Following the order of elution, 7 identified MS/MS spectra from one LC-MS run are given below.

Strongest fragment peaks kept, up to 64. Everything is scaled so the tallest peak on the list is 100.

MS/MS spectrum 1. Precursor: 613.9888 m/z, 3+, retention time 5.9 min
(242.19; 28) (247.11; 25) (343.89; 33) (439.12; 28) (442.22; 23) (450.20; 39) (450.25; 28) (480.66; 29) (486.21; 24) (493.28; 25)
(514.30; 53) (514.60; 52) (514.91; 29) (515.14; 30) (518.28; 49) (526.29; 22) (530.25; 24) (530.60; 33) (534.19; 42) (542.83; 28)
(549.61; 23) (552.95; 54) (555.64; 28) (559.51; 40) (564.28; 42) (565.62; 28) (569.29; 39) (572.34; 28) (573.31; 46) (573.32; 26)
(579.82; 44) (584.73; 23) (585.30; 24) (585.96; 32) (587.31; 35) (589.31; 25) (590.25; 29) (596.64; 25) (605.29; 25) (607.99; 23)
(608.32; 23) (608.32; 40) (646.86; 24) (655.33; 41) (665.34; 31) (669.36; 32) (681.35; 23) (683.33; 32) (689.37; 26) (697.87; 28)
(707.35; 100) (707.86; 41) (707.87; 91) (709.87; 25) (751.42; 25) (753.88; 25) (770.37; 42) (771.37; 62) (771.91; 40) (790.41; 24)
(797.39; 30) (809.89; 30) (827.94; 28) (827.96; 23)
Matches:
1. GQLKSGGSQVKSYGQTKS | 90%
Precursor mass error: -2.2 ppm | Intensity explained: 20% | Bonds covered: 6 of 17 | Stretches of unproven order: G1-Q2, G6-K11, Y13-S18
Assignments:
(242.19; 28) [?] (247.11; 25) [?] (343.89; 33) [?] (439.12; 28) [?] (442.22; 23) [?] (450.20; 39) [?] (450.25; 28) [?] (480.66; 29) [?] (486.21; 24) [?] (493.28; 25) [?]
(514.30; 53) [b5] (514.60; 52) [y15(3+)] (514.91; 29) [?] (515.14; 30) [?] (518.28; 49) [?] (526.29; 22) [?] (530.25; 24) [?] (530.60; 33) [?] (534.19; 42) [?] (542.83; 28) [?]
(549.61; 23) [?] (552.95; 54) [?] (555.64; 28) [?] (559.51; 40) [?] (564.28; 42) [?] (565.62; 28) [?] (569.29; 39) [?] (572.34; 28) [?] (573.31; 46) [?] (573.32; 26) [?]
(579.82; 44) [?] (584.73; 23) [?] (585.30; 24) [?] (585.96; 32) [?] (587.31; 35) [?] (589.31; 25) [?] (590.25; 29) [?] (596.64; 25) [?] (605.29; 25) [?] (607.99; 23) [prec-18(3+)]
(608.32; 23) [prec-17(3+)] (608.32; 40) [prec-18(3+) isotope] (646.86; 24) [?] (655.33; 41) [y13-17(2+)] (665.34; 31) [?] (669.36; 32) [?] (681.35; 23) [?] (683.33; 32) [y6] (689.37; 26) [?] (697.87; 28) [?]
(707.35; 100) [y14(2+)] (707.86; 41) [?] (707.87; 91) [?] (709.87; 25) [?] (751.42; 25) [?] (753.88; 25) [?] (770.37; 42) [y7] (771.37; 62) [?] (771.91; 40) [?] (790.41; 24) [?]
(797.39; 30) [?] (809.89; 30) [?] (827.94; 28) [y16(2+)] (827.96; 23) [?]

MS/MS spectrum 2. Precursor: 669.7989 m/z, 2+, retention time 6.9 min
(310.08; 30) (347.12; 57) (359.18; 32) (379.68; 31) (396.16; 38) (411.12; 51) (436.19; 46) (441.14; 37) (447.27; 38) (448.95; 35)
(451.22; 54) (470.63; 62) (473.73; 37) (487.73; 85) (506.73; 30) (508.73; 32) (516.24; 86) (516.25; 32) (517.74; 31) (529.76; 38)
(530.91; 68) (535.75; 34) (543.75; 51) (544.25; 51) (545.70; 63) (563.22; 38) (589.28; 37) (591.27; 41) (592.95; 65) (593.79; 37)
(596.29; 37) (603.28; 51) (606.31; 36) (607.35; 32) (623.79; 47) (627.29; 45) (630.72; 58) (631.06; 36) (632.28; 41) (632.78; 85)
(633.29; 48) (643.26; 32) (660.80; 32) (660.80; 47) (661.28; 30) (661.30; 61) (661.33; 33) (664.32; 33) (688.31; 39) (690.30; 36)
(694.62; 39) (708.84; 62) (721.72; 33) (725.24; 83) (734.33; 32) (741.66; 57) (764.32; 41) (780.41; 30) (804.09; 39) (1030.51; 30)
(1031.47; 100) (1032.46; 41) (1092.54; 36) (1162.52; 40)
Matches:
1. MGTNRGASQAGMTG | 90%
Precursor mass error: +1.2 ppm | Intensity explained: 19% | Bonds covered: 6 of 13 | Stretches of unproven order: M1-A7, S8-Q9
Assignments:
(310.08; 30) [?] (347.12; 57) [?] (359.18; 32) [?] (379.68; 31) [?] (396.16; 38) [?] (411.12; 51) [?] (436.19; 46) [y5] (441.14; 37) [?] (447.27; 38) [?] (448.95; 35) [?]
(451.22; 54) [?] (470.63; 62) [?] (473.73; 37) [?] (487.73; 85) [b10(2+)] (506.73; 30) [?] (508.73; 32) [?] (516.24; 86) [b11(2+)] (516.25; 32) [?] (517.74; 31) [?] (529.76; 38) [?]
(530.91; 68) [?] (535.75; 34) [?] (543.75; 51) [?] (544.25; 51) [?] (545.70; 63) [?] (563.22; 38) [?] (589.28; 37) [?] (591.27; 41) [?] (592.95; 65) [?] (593.79; 37) [?]
(596.29; 37) [?] (603.28; 51) [?] (606.31; 36) [?] (607.35; 32) [?] (623.79; 47) [?] (627.29; 45) [?] (630.72; 58) [?] (631.06; 36) [?] (632.28; 41) [b13(2+)] (632.78; 85) [?]
(633.29; 48) [?] (643.26; 32) [?] (660.80; 32) [prec-18(2+)] (660.80; 47) [?] (661.28; 30) [prec-17(2+)] (661.30; 61) [?] (661.33; 33) [?] (664.32; 33) [?] (688.31; 39) [b7] (690.30; 36) [?]
(694.62; 39) [?] (708.84; 62) [?] (721.72; 33) [?] (725.24; 83) [?] (734.33; 32) [?] (741.66; 57) [?] (764.32; 41) [?] (780.41; 30) [?] (804.09; 39) [?] (1030.51; 30) [?]
(1031.47; 100) [b11] (1032.46; 41) [y11-17] (1092.54; 36) [?] (1162.52; 40) [b12]

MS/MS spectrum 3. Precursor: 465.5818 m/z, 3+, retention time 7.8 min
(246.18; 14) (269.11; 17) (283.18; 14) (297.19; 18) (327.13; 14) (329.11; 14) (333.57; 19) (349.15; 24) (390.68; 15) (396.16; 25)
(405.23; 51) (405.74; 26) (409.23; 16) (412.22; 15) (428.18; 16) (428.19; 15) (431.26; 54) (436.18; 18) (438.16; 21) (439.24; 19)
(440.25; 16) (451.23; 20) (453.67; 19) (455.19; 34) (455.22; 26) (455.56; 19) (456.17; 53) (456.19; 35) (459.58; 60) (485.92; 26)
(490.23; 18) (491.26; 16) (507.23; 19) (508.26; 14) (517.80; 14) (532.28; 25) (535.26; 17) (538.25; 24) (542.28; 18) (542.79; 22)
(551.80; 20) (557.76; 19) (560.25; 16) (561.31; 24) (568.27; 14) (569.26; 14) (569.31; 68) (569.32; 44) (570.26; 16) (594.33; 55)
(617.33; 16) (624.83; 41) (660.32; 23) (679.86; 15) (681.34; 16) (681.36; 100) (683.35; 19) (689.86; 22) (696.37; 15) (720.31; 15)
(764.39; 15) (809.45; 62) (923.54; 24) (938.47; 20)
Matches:
1. QESQIKSYGQVK | 99%
Precursor mass error: +2.5 ppm | Intensity explained: 41% | Bonds covered: 6 of 11 | Stretches of unproven order: Q1-E2, S3-I5, G9-Q10, V11-K12
Assignments:
(246.18; 14) [y2] (269.11; 17) [?] (283.18; 14) [?] (297.19; 18) [?] (327.13; 14) [b3-18] (329.11; 14) [?] (333.57; 19) [?] (349.15; 24) [?] (390.68; 15) [?] (396.16; 25) [?]
(405.23; 51) [y7(2+)] (405.74; 26) [?] (409.23; 16) [?] (412.22; 15) [?] (428.18; 16) [?] (428.19; 15) [?] (431.26; 54) [y4] (436.18; 18) [internal-SYGQ] (438.16; 21) [?] (439.24; 19) [?]
(440.25; 16) [?] (451.23; 20) [?] (453.67; 19) [?] (455.19; 34) [b4-18] (455.22; 26) [?] (455.56; 19) [?] (456.17; 53) [b4-17] (456.19; 35) [?] (459.58; 60) [prec-18(3+)] (485.92; 26) [?]
(490.23; 18) [?] (491.26; 16) [?] (507.23; 19) [?] (508.26; 14) [?] (517.80; 14) [?] (532.28; 25) [?] (535.26; 17) [?] (538.25; 24) [?] (542.28; 18) [?] (542.79; 22) [?]
(551.80; 20) [?] (557.76; 19) [?] (560.25; 16) [?] (561.31; 24) [?] (568.27; 14) [b5-18] (569.26; 14) [b5-17] (569.31; 68) [y10(2+)] (569.32; 44) [?] (570.26; 16) [?] (594.33; 55) [y5]
(617.33; 16) [?] (624.83; 41) [y11-18(2+)] (660.32; 23) [?] (679.86; 15) [?] (681.34; 16) [?] (681.36; 100) [y6] (683.35; 19) [?] (689.86; 22) [?] (696.37; 15) [b6-18] (720.31; 15) [?]
(764.39; 15) [?] (809.45; 62) [y7] (923.54; 24) [?] (938.47; 20) [?]

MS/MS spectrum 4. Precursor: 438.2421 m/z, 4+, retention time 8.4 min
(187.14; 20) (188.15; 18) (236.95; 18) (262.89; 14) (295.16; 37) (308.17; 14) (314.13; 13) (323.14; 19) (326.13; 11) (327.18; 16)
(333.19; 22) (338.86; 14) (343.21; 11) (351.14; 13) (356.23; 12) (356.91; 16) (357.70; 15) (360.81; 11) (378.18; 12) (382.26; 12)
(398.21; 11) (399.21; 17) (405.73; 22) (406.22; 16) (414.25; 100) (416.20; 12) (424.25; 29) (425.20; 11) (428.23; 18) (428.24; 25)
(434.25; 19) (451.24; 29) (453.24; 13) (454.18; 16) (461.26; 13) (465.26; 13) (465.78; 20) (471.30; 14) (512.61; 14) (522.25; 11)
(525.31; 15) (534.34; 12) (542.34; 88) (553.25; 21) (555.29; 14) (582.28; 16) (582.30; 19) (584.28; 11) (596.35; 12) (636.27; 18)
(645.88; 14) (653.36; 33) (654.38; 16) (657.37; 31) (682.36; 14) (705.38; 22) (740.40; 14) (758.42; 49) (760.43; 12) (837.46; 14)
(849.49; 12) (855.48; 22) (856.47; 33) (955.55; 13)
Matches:
1. TIKGAGHMVPTDKPRAA | 90%
Precursor mass error: +2.1 ppm | Intensity explained: 35% | Bonds covered: 7 of 16 | Stretches of unproven order: T1-I2, K3-H7, M8-V9, P14-A17
Assignments:
(187.14; 20) [?] (188.15; 18) [?] (236.95; 18) [?] (262.89; 14) [?] (295.16; 37) [?] (308.17; 14) [?] (314.13; 13) [internal-PTD] (323.14; 19) [internal-GAGH] (326.13; 11) [internal-GHM] (327.18; 16) [?]
(333.19; 22) [b7(2+)] (338.86; 14) [?] (343.21; 11) [?] (351.14; 13) [?] (356.23; 12) [?] (356.91; 16) [?] (357.70; 15) [?] (360.81; 11) [?] (378.18; 12) [?] (382.26; 12) [?]
(398.21; 11) [?] (399.21; 17) [?] (405.73; 22) [?] (406.22; 16) [?] (414.25; 100) [y4] (416.20; 12) [?] (424.25; 29) [?] (425.20; 11) [internal-GHMV] (428.23; 18) [?] (428.24; 25) [y8(2+)]
(434.25; 19) [?] (451.24; 29) [?] (453.24; 13) [?] (454.18; 16) [?] (461.26; 13) [?] (465.26; 13) [?] (465.78; 20) [?] (471.30; 14) [?] (512.61; 14) [y15(3+)] (522.25; 11) [?]
(525.31; 15) [y5-17] (534.34; 12) [?] (542.34; 88) [y5] (553.25; 21) [?] (555.29; 14) [?] (582.28; 16) [?] (582.30; 19) [?] (584.28; 11) [?] (596.35; 12) [?] (636.27; 18) [?]
(645.88; 14) [?] (653.36; 33) [?] (654.38; 16) [?] (657.37; 31) [y6] (682.36; 14) [?] (705.38; 22) [?] (740.40; 14) [y7-18] (758.42; 49) [y7] (760.43; 12) [?] (837.46; 14) [y8-18]
(849.49; 12) [?] (855.48; 22) [y8] (856.47; 33) [?] (955.55; 13) [?]

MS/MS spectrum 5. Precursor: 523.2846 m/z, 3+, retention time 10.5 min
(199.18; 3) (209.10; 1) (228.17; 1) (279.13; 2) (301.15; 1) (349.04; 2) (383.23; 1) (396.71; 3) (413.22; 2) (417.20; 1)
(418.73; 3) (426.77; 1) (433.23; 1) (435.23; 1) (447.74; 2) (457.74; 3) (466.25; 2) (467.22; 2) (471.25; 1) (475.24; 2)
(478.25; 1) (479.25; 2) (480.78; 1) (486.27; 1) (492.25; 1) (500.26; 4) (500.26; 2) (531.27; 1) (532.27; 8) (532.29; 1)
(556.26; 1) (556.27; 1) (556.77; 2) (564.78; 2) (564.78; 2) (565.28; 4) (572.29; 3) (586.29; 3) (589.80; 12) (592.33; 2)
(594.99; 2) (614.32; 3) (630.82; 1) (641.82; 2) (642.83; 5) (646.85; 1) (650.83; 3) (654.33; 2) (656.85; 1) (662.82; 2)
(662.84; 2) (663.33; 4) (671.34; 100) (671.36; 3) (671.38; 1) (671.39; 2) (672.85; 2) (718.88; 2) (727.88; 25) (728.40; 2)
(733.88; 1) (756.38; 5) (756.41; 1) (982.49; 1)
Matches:
1. IIGGVESRPHSRPY | 99%
Precursor mass error: +3.4 ppm | Intensity explained: 60% | Bonds covered: 9 of 13 | Stretches of unproven order: S7-R8, P9-S11, P13-Y14
Assignments:
(199.18; 3) [a2] (209.10; 1) [?] (228.17; 1) [?] (279.13; 2) [y2] (301.15; 1) [?] (349.04; 2) [?] (383.23; 1) [?] (396.71; 3) [?] (413.22; 2) [?] (417.20; 1) [?]
(418.73; 3) [?] (426.77; 1) [?] (433.23; 1) [?] (435.23; 1) [y3] (447.74; 2) [y7-18(2+)] (457.74; 3) [?] (466.25; 2) [?] (467.22; 2) [?] (471.25; 1) [?] (475.24; 2) [?]
(478.25; 1) [internal-SRPH] (479.25; 2) [?] (480.78; 1) [?] (486.27; 1) [?] (492.25; 1) [?] (500.26; 4) [y8(2+)] (500.26; 2) [?] (531.27; 1) [?] (532.27; 8) [?] (532.29; 1) [?]
(556.26; 1) [?] (556.27; 1) [y9-17(2+)] (556.77; 2) [?] (564.78; 2) [?] (564.78; 2) [y9(2+)] (565.28; 4) [?] (572.29; 3) [?] (586.29; 3) [?] (589.80; 12) [?] (592.33; 2) [?]
(594.99; 2) [?] (614.32; 3) [y10(2+)] (630.82; 1) [?] (641.82; 2) [?] (642.83; 5) [y11(2+)] (646.85; 1) [?] (650.83; 3) [?] (654.33; 2) [?] (656.85; 1) [?] (662.82; 2) [y12-17(2+)]
(662.84; 2) [?] (663.33; 4) [?] (671.34; 100) [y12(2+)] (671.36; 3) [?] (671.38; 1) [?] (671.39; 2) [?] (672.85; 2) [?] (718.88; 2) [y13-18(2+)] (727.88; 25) [y13(2+)] (728.40; 2) [?]
(733.88; 1) [?] (756.38; 5) [y6] (756.41; 1) [?] (982.49; 1) [y8-17]

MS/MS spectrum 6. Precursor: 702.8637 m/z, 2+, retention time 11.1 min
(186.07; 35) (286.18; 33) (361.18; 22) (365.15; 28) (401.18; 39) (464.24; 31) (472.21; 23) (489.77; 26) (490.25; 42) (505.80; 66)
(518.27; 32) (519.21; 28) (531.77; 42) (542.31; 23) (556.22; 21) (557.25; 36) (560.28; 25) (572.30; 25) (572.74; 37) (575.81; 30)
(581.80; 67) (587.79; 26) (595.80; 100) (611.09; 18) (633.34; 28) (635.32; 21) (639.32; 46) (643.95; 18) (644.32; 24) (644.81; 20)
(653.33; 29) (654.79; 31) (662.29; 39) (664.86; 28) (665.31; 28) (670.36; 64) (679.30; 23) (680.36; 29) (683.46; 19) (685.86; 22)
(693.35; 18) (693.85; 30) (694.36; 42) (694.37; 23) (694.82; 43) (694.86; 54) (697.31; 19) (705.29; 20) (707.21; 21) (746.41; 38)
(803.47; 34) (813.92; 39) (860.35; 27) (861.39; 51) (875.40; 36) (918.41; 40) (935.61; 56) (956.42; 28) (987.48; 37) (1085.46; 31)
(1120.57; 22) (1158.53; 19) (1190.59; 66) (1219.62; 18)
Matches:
1. KGNYSERVGAGAPV | 90%
Precursor mass error: -2.0 ppm | Intensity explained: 24% | Bonds covered: 6 of 13 | Stretches of unproven order: K1-G2, N3-E6, R7-A10
Assignments:
(186.07; 35) [?] (286.18; 33) [y3] (361.18; 22) [?] (365.15; 28) [?] (401.18; 39) [?] (464.24; 31) [?] (472.21; 23) [?] (489.77; 26) [?] (490.25; 42) [?] (505.80; 66) [?]
(518.27; 32) [?] (519.21; 28) [?] (531.77; 42) [b10(2+)] (542.31; 23) [?] (556.22; 21) [?] (557.25; 36) [?] (560.28; 25) [b11(2+)] (572.30; 25) [?] (572.74; 37) [?] (575.81; 30) [?]
(581.80; 67) [?] (587.79; 26) [?] (595.80; 100) [b12(2+)] (611.09; 18) [?] (633.34; 28) [?] (635.32; 21) [b13-18(2+)] (639.32; 46) [?] (643.95; 18) [?] (644.32; 24) [b13(2+)] (644.81; 20) [?]
(653.33; 29) [?] (654.79; 31) [?] (662.29; 39) [b6-17] (664.86; 28) [?] (665.31; 28) [?] (670.36; 64) [?] (679.30; 23) [b6] (680.36; 29) [?] (683.46; 19) [?] (685.86; 22) [?]
(693.35; 18) [?] (693.85; 30) [prec-18(2+)] (694.36; 42) [prec-17(2+)] (694.37; 23) [?] (694.82; 43) [?] (694.86; 54) [prec-17(2+) isotope] (697.31; 19) [?] (705.29; 20) [?] (707.21; 21) [?] (746.41; 38) [?]
(803.47; 34) [?] (813.92; 39) [?] (860.35; 27) [?] (861.39; 51) [?] (875.40; 36) [?] (918.41; 40) [?] (935.61; 56) [?] (956.42; 28) [?] (987.48; 37) [?] (1085.46; 31) [?]
(1120.57; 22) [?] (1158.53; 19) [?] (1190.59; 66) [b12] (1219.62; 18) [y12]

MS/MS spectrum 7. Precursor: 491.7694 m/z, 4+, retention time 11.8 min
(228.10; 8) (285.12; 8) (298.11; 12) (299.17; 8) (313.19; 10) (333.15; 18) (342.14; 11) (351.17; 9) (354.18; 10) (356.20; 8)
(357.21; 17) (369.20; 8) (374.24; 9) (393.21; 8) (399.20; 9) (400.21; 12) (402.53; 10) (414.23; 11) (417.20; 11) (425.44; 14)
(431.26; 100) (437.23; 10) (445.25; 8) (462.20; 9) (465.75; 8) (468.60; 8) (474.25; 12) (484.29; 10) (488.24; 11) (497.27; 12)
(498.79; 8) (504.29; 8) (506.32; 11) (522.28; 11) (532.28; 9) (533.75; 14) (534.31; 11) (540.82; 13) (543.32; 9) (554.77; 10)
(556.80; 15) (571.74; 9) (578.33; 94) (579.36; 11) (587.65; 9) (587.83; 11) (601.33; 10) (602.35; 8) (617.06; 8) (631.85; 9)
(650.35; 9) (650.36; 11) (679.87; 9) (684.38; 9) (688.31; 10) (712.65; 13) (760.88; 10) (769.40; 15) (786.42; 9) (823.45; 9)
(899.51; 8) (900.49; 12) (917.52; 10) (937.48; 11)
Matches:
1. GQLKSSGQLKSGGSAFGQVK | 90%
Precursor mass error: -0.1 ppm | Intensity explained: 43% | Bonds covered: 9 of 19 | Stretches of unproven order: G1-L3, G7-Q8, S11-A15, Q18-K20
Assignments:
(228.10; 8) [?] (285.12; 8) [?] (298.11; 12) [?] (299.17; 8) [b3] (313.19; 10) [?] (333.15; 18) [internal-FGQ] (342.14; 11) [?] (351.17; 9) [?] (354.18; 10) [?] (356.20; 8) [?]
(357.21; 17) [y3-17] (369.20; 8) [?] (374.24; 9) [y3] (393.21; 8) [?] (399.20; 9) [?] (400.21; 12) [?] (402.53; 10) [?] (414.23; 11) [y4-17] (417.20; 11) [y9-17(2+)] (425.44; 14) [?]
(431.26; 100) [y4] (437.23; 10) [?] (445.25; 8) [?] (462.20; 9) [?] (465.75; 8) [?] (468.60; 8) [?] (474.25; 12) [?] (484.29; 10) [?] (488.24; 11) [?] (497.27; 12) [b5-17]
(498.79; 8) [?] (504.29; 8) [?] (506.32; 11) [?] (522.28; 11) [?] (532.28; 9) [?] (533.75; 14) [?] (534.31; 11) [?] (540.82; 13) [?] (543.32; 9) [?] (554.77; 10) [?]
(556.80; 15) [?] (571.74; 9) [?] (578.33; 94) [y5] (579.36; 11) [?] (587.65; 9) [?] (587.83; 11) [?] (601.33; 10) [b6] (602.35; 8) [?] (617.06; 8) [?] (631.85; 9) [?]
(650.35; 9) [?] (650.36; 11) [?] (679.87; 9) [?] (684.38; 9) [?] (688.31; 10) [?] (712.65; 13) [?] (760.88; 10) [y16-17(2+)] (769.40; 15) [y16(2+)] (786.42; 9) [b8] (823.45; 9) [?]
(899.51; 8) [b9] (900.49; 12) [b19-18(2+)] (917.52; 10) [?] (937.48; 11) [y10]

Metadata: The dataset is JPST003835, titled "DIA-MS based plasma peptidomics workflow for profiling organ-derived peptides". This sample is of Mus musculus origin. Recorded for this sample: material: muscle; extract: endogenous peptide extract. Enzyme: none (no digestion step). Data were collected on timsTOF HT.